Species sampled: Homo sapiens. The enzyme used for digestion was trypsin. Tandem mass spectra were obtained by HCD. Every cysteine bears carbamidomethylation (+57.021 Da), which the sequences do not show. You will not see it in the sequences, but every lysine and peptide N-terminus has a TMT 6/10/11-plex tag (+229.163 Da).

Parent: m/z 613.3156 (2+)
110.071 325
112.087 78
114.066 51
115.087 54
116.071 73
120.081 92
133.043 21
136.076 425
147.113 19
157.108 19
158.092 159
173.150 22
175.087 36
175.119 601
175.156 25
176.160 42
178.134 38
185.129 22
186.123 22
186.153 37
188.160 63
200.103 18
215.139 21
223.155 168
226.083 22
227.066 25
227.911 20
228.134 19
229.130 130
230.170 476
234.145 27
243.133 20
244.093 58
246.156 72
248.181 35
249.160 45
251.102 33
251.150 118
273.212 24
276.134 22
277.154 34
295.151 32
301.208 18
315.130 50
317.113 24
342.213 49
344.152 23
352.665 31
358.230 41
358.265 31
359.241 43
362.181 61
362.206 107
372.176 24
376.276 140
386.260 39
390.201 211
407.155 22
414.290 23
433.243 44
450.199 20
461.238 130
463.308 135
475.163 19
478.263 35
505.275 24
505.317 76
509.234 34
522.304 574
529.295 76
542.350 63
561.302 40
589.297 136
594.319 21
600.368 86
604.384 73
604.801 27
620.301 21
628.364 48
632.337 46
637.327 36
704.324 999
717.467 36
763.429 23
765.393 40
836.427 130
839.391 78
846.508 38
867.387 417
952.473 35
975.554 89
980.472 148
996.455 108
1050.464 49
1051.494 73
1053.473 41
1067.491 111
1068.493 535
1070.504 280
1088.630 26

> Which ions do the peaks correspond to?
112.087 [Imm-R-NH3] | 133.043 [Imm-C(cam)] | 136.076 [Imm-Y] | 157.108 [y1-H2O] | 158.092 [y1-NH3] | 175.119 [y1] | 185.129 [int LA] | 200.103 [int AQ] | 229.130 [y2-NH3] | 230.170 [whole tag] | 244.093 [int QD] | 246.156 [y2] | 249.160 [int YL-CO] | 277.154 [int YL] | 315.130 [int AQD] | 342.213 [y3-NH3] | 359.241 [y3] | 362.206 [a1] | 390.201 [b1] | 407.155 [int QDY] | 433.243 [a2] | 461.238 [b2] | 505.275 [y4-NH3] | 522.304 [y4] | 561.302 [a3] | 589.297 [b3] | 604.801 [precursor-NH3++] | 620.301 [y5-NH3] | 637.327 [y5] | 704.324 [b4] | 765.393 [y6] | 836.427 [y7] | 839.391 [a5] | 867.387 [b5] | 952.473 [a6] | 980.472 [b6]

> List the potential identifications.
CAQDYLAR
Confidence: 99%